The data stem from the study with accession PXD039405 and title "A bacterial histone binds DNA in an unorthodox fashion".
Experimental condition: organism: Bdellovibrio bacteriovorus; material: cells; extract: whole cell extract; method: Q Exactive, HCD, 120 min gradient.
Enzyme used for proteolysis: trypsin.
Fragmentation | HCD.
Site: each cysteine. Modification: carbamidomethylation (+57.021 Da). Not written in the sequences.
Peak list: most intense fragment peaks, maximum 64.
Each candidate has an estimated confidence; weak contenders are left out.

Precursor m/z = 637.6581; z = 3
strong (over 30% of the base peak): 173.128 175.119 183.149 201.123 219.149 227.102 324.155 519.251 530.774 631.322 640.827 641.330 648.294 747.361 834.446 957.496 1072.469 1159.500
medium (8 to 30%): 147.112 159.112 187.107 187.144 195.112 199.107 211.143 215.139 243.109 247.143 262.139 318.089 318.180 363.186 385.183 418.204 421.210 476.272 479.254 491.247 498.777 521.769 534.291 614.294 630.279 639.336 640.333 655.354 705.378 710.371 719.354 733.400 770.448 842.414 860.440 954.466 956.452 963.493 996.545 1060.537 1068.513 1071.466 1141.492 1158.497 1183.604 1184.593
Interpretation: FVAANQPPEPIVETGADR
Probability correct: 99%
PTMs: none; Chemical formula: C84H131N23O28; Calculated monoisotopic mass: 1909.9534 Da; Precursor error: -0.5 ppm; Matched intensity: 45%; Bond coverage: 11 of 17; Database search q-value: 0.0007; Protein match: Translation initiation factor IF-2 (infB, Q6MMS6); Location: 294-311; Protein's organism: Bdellovibrio bacteriovorus; Observed mass: 1909.952 Da; Specificity: one end was not made by the enzyme; Residues whose order the peaks leave open: F1-V2, A4-Q6, P8-E9, G15-D17
What each peak is:
m/z 175.119: y1
m/z 418.204: y4
m/z 519.251: y5
m/z 648.294: y6
m/z 747.361: y7
m/z 860.440: y8
m/z 957.496: y9
m/z 479.254: y9(2+)
m/z 1183.604: y11
m/z 640.827: y12(2+)
m/z 247.143: b2
m/z 318.180: b3
m/z 631.322: b6
m/z 954.466: b9
m/z 630.279: y6-H2O
m/z 614.294: b6-NH3
m/z 219.149: a2
m/z 324.155: internal PPE
m/z 385.183: internal AANQ
m/z 421.210: internal PPEP
m/z 534.291: internal PPEPI
m/z 641.330: y12(2+) iso1